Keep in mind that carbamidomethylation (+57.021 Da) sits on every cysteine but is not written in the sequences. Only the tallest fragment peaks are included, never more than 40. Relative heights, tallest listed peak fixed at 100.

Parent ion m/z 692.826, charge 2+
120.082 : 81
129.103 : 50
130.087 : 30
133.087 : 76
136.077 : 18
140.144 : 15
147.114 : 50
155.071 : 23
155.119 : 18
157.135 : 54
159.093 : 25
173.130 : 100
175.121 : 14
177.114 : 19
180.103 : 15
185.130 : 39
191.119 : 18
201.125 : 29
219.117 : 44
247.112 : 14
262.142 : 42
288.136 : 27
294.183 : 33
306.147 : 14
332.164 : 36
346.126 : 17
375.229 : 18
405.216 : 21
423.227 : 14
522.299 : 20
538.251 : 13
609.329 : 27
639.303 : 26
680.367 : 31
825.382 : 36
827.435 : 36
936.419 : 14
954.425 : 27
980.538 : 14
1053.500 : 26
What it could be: {"ALM[Oxidation]VEWTDEFK": "confident, 99%"}
Mods: oxidation on M3
Molecular formula: C63H93N13O20S
Intensity explained: 55%
Cleavages seen: 9 of 10
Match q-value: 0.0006
Protein match: Signal transducing adapter molecule 1 (STAM, Q92783)
Organism: Homo sapiens
Measured neutral mass: 1383.637 Da
Order not shown by the fragments: A1-L2
What each peak is:
120.082 : 81 [imm(F)]
129.103 : 50 [y_1-H2O]
130.087 : 30 [y_1-NH3]
133.087 : 76 [none]
136.077 : 18 [none]
140.144 : 15 [none]
147.114 : 50 [y_1]
155.071 : 23 [none]
155.119 : 18 [none]
157.135 : 54 [a_2]
159.093 : 25 [imm(W)]
173.130 : 100 [none]
175.121 : 14 [none]
177.114 : 19 [none]
180.103 : 15 [none]
185.130 : 39 [b_2]
191.119 : 18 [none]
201.125 : 29 [none]
219.117 : 44 [internal M[Oxidation]V-CO]
247.112 : 14 [internal M[Oxidation]V]
262.142 : 42 [none]
288.136 : 27 [internal WT]
294.183 : 33 [y_2]
306.147 : 14 [none]
332.164 : 36 [b_3]
346.126 : 17 [internal TDE]
375.229 : 18 [none]
405.216 : 21 [y_3-H2O]
423.227 : 14 [y_3]
522.299 : 20 [none]
538.251 : 13 [y_4]
609.329 : 27 [none]
639.303 : 26 [y_5]
680.367 : 31 [none]
825.382 : 36 [y_6]
827.435 : 36 [none]
936.419 : 14 [y_7-H2O]
954.425 : 27 [y_7]
980.538 : 14 [none]
1053.500 : 26 [y_8]

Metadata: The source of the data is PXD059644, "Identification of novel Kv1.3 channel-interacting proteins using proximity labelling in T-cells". Biological source: Homo sapiens. The sample: strain: Jurkat clone E6-1; material: cells; medium: RPMI-1640 with 10% FBS. The digestion used trypsin. The peptides were measured on Q Exactive. Where isotope peaks gave a fragment's charge, it was converted to its singly charged m/z.